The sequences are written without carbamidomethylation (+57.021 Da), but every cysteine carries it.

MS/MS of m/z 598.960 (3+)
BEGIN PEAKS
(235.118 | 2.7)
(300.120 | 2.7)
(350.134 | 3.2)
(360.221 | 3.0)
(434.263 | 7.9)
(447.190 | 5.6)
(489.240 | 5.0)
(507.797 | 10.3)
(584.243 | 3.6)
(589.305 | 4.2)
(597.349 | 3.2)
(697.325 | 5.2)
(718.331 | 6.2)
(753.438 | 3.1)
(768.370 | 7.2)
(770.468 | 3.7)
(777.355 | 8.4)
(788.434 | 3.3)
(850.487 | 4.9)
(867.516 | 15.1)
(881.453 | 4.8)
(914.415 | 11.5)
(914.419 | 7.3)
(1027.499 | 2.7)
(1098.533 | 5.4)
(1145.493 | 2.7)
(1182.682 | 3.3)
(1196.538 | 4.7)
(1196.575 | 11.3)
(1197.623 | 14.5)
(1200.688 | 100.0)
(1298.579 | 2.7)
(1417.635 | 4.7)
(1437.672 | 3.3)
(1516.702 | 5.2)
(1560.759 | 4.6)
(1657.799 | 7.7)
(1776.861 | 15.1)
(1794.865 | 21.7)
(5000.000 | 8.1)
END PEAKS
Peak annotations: 360.221 y4, 777.355 y7 +CQE, 914.415 y8 +H, 1027.499 y9 +L, 1098.533 y10 +A, 1560.759 y14, 1657.799 y15 +P, 235.118 b2 +HP, 584.243 b5 +SDF, 697.325 b6 +I, 768.370 b7 +A, 881.453 b8 +L, 718.331 b12²⁺, 1417.635 b12-H2O, 1516.702 b13-H2O, 1794.865 precursor, 300.120 int PSD, 350.134 int SDF, 447.190 int PSDF
Candidate sequences:
1. HPSDFIALHCQEVGGK	99%
Cleavages seen: 8 of 15; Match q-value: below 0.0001; Observed mass: 1793.858 Da; Order taken from the database: S3-F5, C10-E12, V13-K16

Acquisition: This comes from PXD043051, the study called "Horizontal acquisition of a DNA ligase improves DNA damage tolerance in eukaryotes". The specimen is from Adineta vaga. Sample details: material: whole animal soluble protein extract. enzyme=trypsin. The experiment used timsTOF Pro as its mass spectrometer.